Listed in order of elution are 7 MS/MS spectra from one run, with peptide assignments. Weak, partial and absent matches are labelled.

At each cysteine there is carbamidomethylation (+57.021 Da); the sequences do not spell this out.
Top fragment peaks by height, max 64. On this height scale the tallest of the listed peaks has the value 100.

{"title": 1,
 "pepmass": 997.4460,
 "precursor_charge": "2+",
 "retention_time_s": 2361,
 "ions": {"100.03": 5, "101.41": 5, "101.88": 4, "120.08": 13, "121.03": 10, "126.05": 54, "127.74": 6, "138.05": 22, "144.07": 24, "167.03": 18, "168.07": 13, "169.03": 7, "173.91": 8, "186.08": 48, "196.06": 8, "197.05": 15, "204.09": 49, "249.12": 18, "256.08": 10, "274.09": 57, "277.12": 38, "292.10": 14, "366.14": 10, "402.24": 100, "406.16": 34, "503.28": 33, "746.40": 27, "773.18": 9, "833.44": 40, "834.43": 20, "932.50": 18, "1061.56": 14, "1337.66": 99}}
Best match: FEEVSGSVTPGTK with O-linked sugar of composition HexNAc1Hex1NeuAc1 (+656.228 Da); the site is not settled (confidence 90%)
Measured neutral mass: 1992.877 Da
Fragment assignments:
402.24: y(4)
503.28: y(5)
746.40: y(8)
833.44: y(9)
932.50: y(10)
1061.56: y(11)
277.12: b(2)
406.16: b(3)
249.12: a(2)
138.05: oxonium HexNAc fragment
144.07: oxonium HexNAc fragment
168.07: oxonium HexNAc-2H2O
186.08: oxonium HexNAc-H2O
204.09: oxonium HexNAc
274.09: oxonium NeuAc-H2O
292.10: oxonium NeuAc
366.14: oxonium HexHexNAc
1337.66: Y0
120.08: F immonium

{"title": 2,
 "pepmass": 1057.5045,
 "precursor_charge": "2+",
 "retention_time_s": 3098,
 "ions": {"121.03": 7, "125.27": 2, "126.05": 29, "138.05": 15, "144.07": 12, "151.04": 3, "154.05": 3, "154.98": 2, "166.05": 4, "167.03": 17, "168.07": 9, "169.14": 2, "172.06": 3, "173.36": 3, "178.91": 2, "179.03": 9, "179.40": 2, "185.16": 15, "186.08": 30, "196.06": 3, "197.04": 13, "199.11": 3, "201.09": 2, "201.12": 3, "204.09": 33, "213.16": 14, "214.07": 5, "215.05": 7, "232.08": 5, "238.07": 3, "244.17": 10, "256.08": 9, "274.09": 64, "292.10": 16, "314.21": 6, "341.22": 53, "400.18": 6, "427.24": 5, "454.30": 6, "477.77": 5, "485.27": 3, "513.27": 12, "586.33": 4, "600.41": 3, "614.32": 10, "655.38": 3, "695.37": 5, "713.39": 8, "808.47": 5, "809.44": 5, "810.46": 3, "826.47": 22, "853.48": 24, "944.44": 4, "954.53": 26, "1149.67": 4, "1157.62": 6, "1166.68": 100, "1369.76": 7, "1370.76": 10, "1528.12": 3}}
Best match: IVTPTSNLPPK plus O-linked sugar of composition HexNAc1Hex1NeuAc2 (+947.323 Da), site not determined (confidence 90%)
Measured neutral mass: 2112.994 Da
Fragment assignments:
244.17: y(2)
341.22: y(3)
454.30: y(4)
655.38: y(6)
853.48: y(8)
427.24: y(8) 2+
954.53: y(9)
477.77: y(9) 2+
213.16: b(2)
314.21: b(3)
713.39: b(7)
826.47: b(8)
695.37: b(7)-H2O
808.47: b(8)-H2O
809.44: b(8)-NH3
185.16: a(2)
138.05: oxonium HexNAc fragment
144.07: oxonium HexNAc fragment
168.07: oxonium HexNAc-2H2O
186.08: oxonium HexNAc-H2O
204.09: oxonium HexNAc
274.09: oxonium NeuAc-H2O
292.10: oxonium NeuAc
1166.68: Y0
1369.76: Y1
201.12: VT internal
400.18: PTSN internal
513.27: PTSNL internal
1370.76: Y1 isotope

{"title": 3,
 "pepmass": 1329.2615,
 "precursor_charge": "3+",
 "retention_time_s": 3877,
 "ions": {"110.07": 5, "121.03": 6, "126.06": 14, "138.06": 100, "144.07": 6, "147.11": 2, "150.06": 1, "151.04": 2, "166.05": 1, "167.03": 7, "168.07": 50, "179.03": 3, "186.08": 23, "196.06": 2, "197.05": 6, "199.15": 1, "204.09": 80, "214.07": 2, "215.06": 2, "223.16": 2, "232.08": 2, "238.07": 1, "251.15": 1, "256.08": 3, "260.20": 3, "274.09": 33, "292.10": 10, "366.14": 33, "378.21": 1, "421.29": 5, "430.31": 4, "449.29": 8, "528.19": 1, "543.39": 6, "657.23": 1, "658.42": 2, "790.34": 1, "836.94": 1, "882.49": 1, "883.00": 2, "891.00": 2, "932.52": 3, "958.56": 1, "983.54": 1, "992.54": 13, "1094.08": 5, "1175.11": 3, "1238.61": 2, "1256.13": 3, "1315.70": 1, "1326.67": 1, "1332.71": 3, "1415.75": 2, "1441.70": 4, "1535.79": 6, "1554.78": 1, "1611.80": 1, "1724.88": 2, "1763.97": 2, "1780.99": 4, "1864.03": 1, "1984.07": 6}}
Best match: VVLHPN(HexNAc4Hex5NeuAc2)YSNVDIGLIK (confidence 90%)
Modifications: an N-glycan of composition HexNAc4Hex5NeuAc2 on N6
Bonds covered: 8 of 15
Source protein: Haptoglobin (LOC113935937, A0A6J2EZV6)
Position in protein: 224-239
Measured neutral mass: 3984.763 Da
Residues whose order the peaks leave open: L3-H4, P5-Y7, S8-V10, G13-L14
Fragment assignments:
147.11: y(1)
260.20: y(2)
430.31: y(4)
543.39: y(5)
658.42: y(6)
958.56: y(9)
1332.71: y(12)
199.15: b(2)
449.29: b(4)
1315.70: y(12)-NH3
421.29: a(4)
138.06: oxonium HexNAc fragment
144.07: oxonium HexNAc fragment
168.07: oxonium HexNAc-2H2O
186.08: oxonium HexNAc-H2O
204.09: oxonium HexNAc
274.09: oxonium NeuAc-H2O
292.10: oxonium NeuAc
366.14: oxonium HexHexNAc
528.19: oxonium Hex2HexNAc
657.23: oxonium HexHexNAcNeuAc
891.00: Y0 2+
992.54: Y1 2+
1094.08: Y2 2+
1175.11: Y3 2+
1256.13: Y4 2+
1780.99: Y0
1984.07: Y1
223.16: LH-CO internal
251.15: LH internal
110.07: H immonium

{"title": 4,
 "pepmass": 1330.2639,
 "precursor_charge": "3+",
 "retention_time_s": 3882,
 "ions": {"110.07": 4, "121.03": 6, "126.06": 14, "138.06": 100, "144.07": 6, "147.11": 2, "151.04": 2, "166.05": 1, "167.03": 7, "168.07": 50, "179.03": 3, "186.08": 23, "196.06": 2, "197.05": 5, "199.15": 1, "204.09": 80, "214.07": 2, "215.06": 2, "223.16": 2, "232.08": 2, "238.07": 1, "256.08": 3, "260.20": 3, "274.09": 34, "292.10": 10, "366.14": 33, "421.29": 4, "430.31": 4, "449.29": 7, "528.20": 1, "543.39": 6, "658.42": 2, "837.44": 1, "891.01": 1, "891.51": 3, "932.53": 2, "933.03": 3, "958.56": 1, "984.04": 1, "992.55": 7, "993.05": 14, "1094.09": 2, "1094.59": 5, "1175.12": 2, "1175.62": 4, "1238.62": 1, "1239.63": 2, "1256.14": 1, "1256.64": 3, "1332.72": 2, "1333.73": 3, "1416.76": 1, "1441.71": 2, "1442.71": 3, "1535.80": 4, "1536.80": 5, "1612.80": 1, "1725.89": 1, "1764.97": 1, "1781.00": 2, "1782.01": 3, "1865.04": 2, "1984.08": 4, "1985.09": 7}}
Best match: VVLHPNYSNVDIGLIK, glycosylated (about 2206 Da of glycan, composition uncertain), taking the precursor as the M+2 isotope peak (confidence 90%)
Measured neutral mass: 3987.770 Da
Fragment assignments:
147.11: y(1)
260.20: y(2)
430.31: y(4)
543.39: y(5)
658.42: y(6)
958.56: y(9)
1332.72: y(12)
199.15: b(2)
449.29: b(4)
1238.62: b(11)
421.29: a(4)
138.06: oxonium HexNAc fragment
144.07: oxonium HexNAc fragment
168.07: oxonium HexNAc-2H2O
186.08: oxonium HexNAc-H2O
204.09: oxonium HexNAc
274.09: oxonium NeuAc-H2O
292.10: oxonium NeuAc
366.14: oxonium HexHexNAc
528.20: oxonium Hex2HexNAc
891.01: Y0 2+
992.55: Y1 2+
1094.09: Y2 2+
1175.12: Y3 2+
1256.14: Y4 2+
1781.00: Y0
1984.08: Y1
110.07: H immonium
891.51: Y0 2+ isotope
993.05: Y1 2+ isotope
1175.62: Y3 2+ isotope
1239.63: b(11) isotope
1256.64: Y4 2+ isotope
1333.73: y(12) isotope
1782.01: Y0 isotope
1985.09: Y1 isotope

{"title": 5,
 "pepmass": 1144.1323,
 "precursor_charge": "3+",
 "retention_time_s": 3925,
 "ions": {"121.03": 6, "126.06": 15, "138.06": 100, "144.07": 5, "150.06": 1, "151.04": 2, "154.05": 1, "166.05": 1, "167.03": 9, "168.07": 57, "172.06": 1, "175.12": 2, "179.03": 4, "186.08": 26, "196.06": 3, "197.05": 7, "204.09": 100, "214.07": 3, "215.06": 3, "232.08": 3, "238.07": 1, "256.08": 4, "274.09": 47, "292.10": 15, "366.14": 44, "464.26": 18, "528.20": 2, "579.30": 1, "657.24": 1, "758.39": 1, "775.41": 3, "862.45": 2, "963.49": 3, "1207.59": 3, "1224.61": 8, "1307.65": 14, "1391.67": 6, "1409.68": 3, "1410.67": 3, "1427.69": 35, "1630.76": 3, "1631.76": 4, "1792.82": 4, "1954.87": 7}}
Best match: N(HexNAc4Hex5NeuAc2)FTSPVDAAFR with an M+1 precursor (confidence 90%)
Modifications: an N-glycan of composition HexNAc4Hex5NeuAc2 on N1
Bonds covered: 6 of 10
Source protein: Hemopexin (HPX, A0A6J2C3G1)
Position in protein: 94-104
Measured neutral mass: 3429.375 Da (M+1 peak)
Residues whose order the peaks leave open: N1-F2, P5-V6, A8-F10
Fragment assignments:
175.12: y(1)
464.26: y(4)
579.30: y(5)
775.41: y(7)
862.45: y(8)
963.49: y(9)
758.39: y(7)-NH3
138.06: oxonium HexNAc fragment
144.07: oxonium HexNAc fragment
168.07: oxonium HexNAc-2H2O
186.08: oxonium HexNAc-H2O
204.09: oxonium HexNAc
274.09: oxonium NeuAc-H2O
292.10: oxonium NeuAc
366.14: oxonium HexHexNAc
528.20: oxonium Hex2HexNAc
657.24: oxonium HexHexNAcNeuAc
1224.61: Y0
1427.69: Y1
1630.76: Y2
1792.82: Y3
1954.87: Y4
1631.76: Y2 isotope

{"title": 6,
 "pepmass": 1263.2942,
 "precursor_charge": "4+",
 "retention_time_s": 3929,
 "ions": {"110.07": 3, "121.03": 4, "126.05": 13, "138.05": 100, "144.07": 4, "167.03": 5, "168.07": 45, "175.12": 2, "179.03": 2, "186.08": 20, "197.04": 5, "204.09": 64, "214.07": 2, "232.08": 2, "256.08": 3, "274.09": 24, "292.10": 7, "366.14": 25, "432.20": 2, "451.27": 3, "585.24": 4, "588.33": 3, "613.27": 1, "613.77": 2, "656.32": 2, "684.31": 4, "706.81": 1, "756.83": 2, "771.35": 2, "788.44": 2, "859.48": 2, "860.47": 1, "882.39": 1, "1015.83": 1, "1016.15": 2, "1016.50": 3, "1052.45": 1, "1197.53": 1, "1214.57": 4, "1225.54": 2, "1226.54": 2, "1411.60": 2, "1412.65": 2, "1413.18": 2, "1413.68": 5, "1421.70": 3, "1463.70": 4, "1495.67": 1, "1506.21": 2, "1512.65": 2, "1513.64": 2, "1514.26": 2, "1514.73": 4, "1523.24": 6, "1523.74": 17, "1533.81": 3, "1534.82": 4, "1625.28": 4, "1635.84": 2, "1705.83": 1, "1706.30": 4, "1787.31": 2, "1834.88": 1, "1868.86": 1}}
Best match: GQFHDVSESTHWTPFLNASIHYIR carrying about 2206 Da of N-glycan of unsettled composition, taking the precursor as the M+2 isotope peak (confidence 90%)
Measured neutral mass: 5049.148 Da
Fragment assignments:
175.12: y(1)
451.27: y(3)
588.33: y(4)
788.44: y(6)
859.48: y(7)
585.24: b(5)
684.31: b(6)
771.35: b(7)
1225.54: b(11)
613.27: b(11) 2+
1411.60: b(12)
1512.65: b(13)
756.83: b(13) 2+
882.39: b(8)-H2O
1197.53: a(11)
138.05: oxonium HexNAc fragment
144.07: oxonium HexNAc fragment
168.07: oxonium HexNAc-2H2O
186.08: oxonium HexNAc-H2O
204.09: oxonium HexNAc
274.09: oxonium NeuAc-H2O
292.10: oxonium NeuAc
366.14: oxonium HexHexNAc
1015.83: Y1 3+
1421.70: Y0 2+
1523.24: Y1 2+
110.07: H immonium
613.77: b(11) 2+ isotope
1226.54: b(11) isotope
1523.74: Y1 2+ isotope

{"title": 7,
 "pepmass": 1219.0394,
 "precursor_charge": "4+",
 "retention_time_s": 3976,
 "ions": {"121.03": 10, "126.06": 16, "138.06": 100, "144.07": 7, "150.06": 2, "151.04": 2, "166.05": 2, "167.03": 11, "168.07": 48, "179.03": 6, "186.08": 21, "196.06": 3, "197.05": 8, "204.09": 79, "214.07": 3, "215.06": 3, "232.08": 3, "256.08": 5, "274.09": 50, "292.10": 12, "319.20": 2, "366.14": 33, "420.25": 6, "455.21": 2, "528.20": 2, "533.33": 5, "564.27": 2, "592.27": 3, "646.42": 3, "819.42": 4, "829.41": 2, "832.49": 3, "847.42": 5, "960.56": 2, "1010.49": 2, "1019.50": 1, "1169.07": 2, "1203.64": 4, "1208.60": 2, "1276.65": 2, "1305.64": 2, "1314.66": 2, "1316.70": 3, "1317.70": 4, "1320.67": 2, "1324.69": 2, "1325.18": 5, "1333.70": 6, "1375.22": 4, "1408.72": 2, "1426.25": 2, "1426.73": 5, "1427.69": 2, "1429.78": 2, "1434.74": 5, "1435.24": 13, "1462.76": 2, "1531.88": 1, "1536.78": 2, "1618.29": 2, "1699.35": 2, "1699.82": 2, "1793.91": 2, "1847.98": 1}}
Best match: not identified
Measured neutral mass: 4872.128 Da

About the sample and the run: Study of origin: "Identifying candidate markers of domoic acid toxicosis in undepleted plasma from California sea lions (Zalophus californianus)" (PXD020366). This sample is of Zalophus californianus origin. Re-analysis of undepleted plasma from California sea lions with or without chronic domoic acid toxicosis, to find candidate protein markers of the disease. 31 plasma samples (14 with toxicosis, 17 without) were analysed in randomized order by label-free shotgun proteomics, with a pooled sample as technical replicate. Sample conditions: material: plasma, undepleted. The proteins were cleaved with trypsin. Mass spectrometer: Orbitrap Fusion Lumos.